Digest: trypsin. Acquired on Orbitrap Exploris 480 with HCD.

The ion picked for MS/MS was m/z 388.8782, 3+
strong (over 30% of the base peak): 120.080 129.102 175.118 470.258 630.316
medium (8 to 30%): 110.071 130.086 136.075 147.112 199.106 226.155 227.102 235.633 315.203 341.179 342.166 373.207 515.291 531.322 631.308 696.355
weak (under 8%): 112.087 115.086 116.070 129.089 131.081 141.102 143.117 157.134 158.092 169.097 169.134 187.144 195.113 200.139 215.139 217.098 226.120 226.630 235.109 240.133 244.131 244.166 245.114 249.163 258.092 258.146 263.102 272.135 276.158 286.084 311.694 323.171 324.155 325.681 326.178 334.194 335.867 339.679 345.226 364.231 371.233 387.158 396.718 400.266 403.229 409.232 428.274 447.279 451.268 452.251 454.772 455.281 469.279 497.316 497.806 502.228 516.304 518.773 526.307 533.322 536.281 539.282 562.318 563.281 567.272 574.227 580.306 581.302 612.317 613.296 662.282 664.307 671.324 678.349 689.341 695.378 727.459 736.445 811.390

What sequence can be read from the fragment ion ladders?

Precursor m/z 388.8782 at 3+ works out to 1163.613 Da neutral mass.

The y-ion series, read from the C-terminus, with a start of 19.018 (water plus a proton):
y1 147.112: +128.094 = K
y2 276.158: +129.046 = E
y3 373.207: +97.049 = P
y4 470.258: +97.051 = P
y6 696.355: +226.097 = a gap that fits E + P (order open)
y7 811.390: +115.035 = D
From the final y ion to the whole peptide (MH+): 353.23 = a gap (residues unknown)

b ions in order from the N-terminus, measured from a proton (1.007):
b2 226.155: +225.148 = a gap that fits K + P (order open)
b4 469.279: +243.124 = a gap that fits D + K, or R + S (order open)
b6 695.378: +226.099 = a gap that fits E + P (order open)

From b 226.155, y 811.390 and the neutral mass: 128.08 = K

That gives <225.148>KD<226.099>PPEK; these steps do not settle the rest.

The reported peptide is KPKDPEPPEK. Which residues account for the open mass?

KP accounts for the 225.148 gap (calc. 225.148).
PE accounts for the 226.099 gap (calc. 226.095).
The whole peptide comes to 1163.619 Da, against 1163.613 measured.

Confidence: 99%
Interpreted peaks: 129.102 -> y1-H2O, 130.086 -> y1-NH3, 147.112 -> y1, 226.155 -> b2, 226.630 -> b4-NH3^2, 235.633 -> y4^2, 258.146 -> y2-H2O, 276.158 -> y2, 324.155 -> int. PEP, 339.679 -> b6-NH3^2, 373.207 -> y3, 396.718 -> b7^2, 451.268 -> b4-H2O, 452.251 -> b4-NH3, 469.279 -> b4, 470.258 -> y4, 518.773 -> y9^2, 581.302 -> y5-H2O, 678.349 -> b6-NH3, 695.378 -> b6, 696.355 -> y6, 811.390 -> y7